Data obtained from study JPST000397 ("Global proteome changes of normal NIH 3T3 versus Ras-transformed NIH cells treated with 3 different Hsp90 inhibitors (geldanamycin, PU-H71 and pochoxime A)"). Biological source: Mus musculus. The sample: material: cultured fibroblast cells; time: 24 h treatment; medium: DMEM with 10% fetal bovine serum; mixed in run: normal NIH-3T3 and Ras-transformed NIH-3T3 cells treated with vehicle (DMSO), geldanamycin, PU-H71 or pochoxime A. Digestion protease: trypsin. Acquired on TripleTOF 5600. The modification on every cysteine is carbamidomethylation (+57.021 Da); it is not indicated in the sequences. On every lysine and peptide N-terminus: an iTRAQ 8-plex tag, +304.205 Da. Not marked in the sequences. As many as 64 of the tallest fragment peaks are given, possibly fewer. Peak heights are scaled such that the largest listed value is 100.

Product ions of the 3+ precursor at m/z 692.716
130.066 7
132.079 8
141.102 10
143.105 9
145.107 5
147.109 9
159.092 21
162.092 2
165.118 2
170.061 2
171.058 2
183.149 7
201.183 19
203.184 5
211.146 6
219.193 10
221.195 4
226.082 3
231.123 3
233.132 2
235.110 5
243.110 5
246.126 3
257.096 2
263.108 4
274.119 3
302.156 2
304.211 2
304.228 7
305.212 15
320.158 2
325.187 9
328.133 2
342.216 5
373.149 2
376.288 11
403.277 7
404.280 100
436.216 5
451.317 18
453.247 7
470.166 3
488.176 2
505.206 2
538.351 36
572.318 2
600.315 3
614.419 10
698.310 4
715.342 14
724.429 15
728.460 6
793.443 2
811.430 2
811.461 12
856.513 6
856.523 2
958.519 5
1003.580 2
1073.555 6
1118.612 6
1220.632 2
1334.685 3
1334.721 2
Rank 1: VPLNQFDFSWSK (99%)
Mods: only the fixed ones; Calculated monoisotopic mass: 2075.1301 Da; Explained intensity: 67%; Bonds covered: 10 of 11; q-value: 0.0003; Protein match: ATP-dependent RNA helicase DDX18 (Ddx18, Q8K363); Organism: Mus musculus; Observed mass: 2075.126 Da
What each peak is:
  159.092 W immonium
  183.149 int PL-CO
  211.146 int PL
  235.110 int FS
  243.110 int NQ
  246.126 int SW-CO
  274.119 int SW
  305.212 cleaved tag
  325.187 int PLN
  376.288 a1
  404.280 b1
  451.317 y1
  453.247 int PLNQ
  505.206 int NQFD
  538.351 y2
  600.315 int PLNQF
  614.419 b3
  715.342 int PLNQFD
  724.429 y3
  728.460 b4
  793.443 y4-H2O
  811.461 y4
  856.523 b5
  958.519 y5
  1003.580 b6
  1073.555 y6
  1118.612 b7
  1220.632 y7